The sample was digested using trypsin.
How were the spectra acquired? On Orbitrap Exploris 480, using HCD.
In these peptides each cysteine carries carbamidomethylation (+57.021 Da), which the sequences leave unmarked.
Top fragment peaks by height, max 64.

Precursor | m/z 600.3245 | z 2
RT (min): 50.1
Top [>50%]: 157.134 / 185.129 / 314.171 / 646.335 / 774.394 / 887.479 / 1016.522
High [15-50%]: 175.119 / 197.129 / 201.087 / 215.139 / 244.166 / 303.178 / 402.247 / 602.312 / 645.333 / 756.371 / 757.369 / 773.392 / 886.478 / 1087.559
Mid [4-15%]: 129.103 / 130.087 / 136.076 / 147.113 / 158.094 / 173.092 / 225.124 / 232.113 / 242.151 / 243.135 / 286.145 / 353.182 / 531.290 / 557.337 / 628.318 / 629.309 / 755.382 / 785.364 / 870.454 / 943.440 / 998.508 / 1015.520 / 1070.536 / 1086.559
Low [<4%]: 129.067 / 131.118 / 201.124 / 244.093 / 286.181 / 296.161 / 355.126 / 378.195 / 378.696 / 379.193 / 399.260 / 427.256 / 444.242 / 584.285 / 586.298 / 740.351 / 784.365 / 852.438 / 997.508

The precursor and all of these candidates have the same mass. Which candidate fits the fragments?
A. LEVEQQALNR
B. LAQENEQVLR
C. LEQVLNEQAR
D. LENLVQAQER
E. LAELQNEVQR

E; LAELQNEVQR.

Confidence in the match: very strong
Peaks accounted for: 157.134 is a2; 158.094 is y1-17; 173.092 is internal AE-28; 175.119 is y1; 185.129 is b2; 201.087 is internal AE; 215.139 is internal EL-28; 225.124 is internal EL-18; 242.151 is internal LQ; 243.135 is internal EL; 244.093 is internal NE; 296.161 is b3-18; 303.178 is y2; 314.171 is b3; 378.195 is y6-18(2+); 399.260 is a4; 402.247 is y3; 427.256 is b4; 531.290 is y4; 645.333 is y5; 755.382 is y6-18; 756.371 is y6-17; 773.392 is y6; 886.478 is y7; 997.508 is y8-18; 1015.520 is y8; 1086.559 is y9